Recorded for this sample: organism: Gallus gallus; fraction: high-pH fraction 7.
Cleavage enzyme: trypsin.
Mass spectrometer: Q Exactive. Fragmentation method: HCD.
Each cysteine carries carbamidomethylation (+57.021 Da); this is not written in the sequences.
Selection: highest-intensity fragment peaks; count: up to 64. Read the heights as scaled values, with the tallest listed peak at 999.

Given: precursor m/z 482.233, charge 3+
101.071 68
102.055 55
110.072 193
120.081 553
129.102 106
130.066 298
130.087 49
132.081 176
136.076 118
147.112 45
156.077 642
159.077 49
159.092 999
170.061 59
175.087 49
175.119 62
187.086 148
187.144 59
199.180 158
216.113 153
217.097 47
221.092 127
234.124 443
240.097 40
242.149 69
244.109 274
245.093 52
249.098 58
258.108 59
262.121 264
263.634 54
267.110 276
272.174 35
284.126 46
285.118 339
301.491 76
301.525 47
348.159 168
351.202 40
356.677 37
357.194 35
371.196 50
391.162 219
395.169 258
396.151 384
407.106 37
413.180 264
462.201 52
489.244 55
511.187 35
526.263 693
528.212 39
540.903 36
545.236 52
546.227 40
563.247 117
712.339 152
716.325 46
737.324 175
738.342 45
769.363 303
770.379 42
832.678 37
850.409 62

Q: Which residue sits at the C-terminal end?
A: H, histidine.

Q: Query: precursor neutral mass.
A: The calculation (m/z − 1.00728) × 3 returns 1443.677 Da.

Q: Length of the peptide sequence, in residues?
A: Number of residues: 12.

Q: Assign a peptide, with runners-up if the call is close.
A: NFEATLGWLQEH, 0.99

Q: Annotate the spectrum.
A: y1 (156.077); y2 (285.118); y3 (413.180); y4 (526.263); y4++ (263.634); y5 (712.339); y5++ (356.677); y6 (769.363); b2 (262.121); b3 (391.162); b4 (462.201); b5 (563.247); y2-H2O (267.110); y3-H2O (395.169); y3-NH3 (396.151); y5-NH3++ (348.159); b2-H2O (244.109); b2-NH3 (245.093); b5-H2O (545.236); b5-NH3 (546.227); b7-NH3 (716.325); a2 (234.124); internal-QE-H2O (240.097); internal-LQ (242.149); internal-QE (258.108); internal-LGW (357.194); internal-LQE (371.196); imm. Q (101.071); imm. E (102.055); imm. H (110.072); imm. F (120.081); imm. W (159.092)